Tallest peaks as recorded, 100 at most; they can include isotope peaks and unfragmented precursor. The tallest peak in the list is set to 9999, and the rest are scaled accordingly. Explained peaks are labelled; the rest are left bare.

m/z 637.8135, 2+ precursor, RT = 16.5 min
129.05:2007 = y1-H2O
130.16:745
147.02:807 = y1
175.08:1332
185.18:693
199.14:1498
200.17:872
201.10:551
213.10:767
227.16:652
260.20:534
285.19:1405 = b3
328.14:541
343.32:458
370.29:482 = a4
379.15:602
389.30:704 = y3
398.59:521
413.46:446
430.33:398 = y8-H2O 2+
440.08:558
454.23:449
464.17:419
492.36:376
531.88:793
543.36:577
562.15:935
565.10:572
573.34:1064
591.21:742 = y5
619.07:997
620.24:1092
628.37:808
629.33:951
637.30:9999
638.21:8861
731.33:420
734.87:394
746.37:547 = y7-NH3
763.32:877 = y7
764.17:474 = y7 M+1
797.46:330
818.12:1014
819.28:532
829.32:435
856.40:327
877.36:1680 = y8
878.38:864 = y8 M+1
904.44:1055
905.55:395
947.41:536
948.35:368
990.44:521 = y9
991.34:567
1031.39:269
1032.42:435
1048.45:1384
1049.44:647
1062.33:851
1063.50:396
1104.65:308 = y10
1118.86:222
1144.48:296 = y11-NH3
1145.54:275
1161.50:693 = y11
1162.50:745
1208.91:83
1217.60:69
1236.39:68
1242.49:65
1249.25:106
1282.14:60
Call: IGNINGDSDLEK (prob. 99%)
Molecular formula: C52H87N15O22; Monoisotopic mass: 1273.6150 Da; Mass error: -2.0 ppm; Matched intensity: 20%; Cleavages seen: 8 of 11; Observed mass: 1273.612 Da

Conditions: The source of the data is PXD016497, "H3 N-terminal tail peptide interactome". Organism of origin: Xenopus laevis. The study asks why the histone variant H3.3, and in particular its serine 31, is required for Xenopus gastrulation. Biotinylated H3.3 N-terminal tail peptides (wild type, S31A, phospho-mimic S31D) were used as baits in pull-downs from interphase or mitotic Xenopus egg extracts to identify proteins attracted or repelled by the S31 change. Experimental condition: material: egg extract; extract: biotinylated H3.3 N-terminal tail peptide pull-down, streptavidin beads. The protein sample was treated with trypsin for digestion. Spectra from Orbitrap Fusion, fragmentation method HCD. Expect fragment mass errors of up to 0.5 m/z.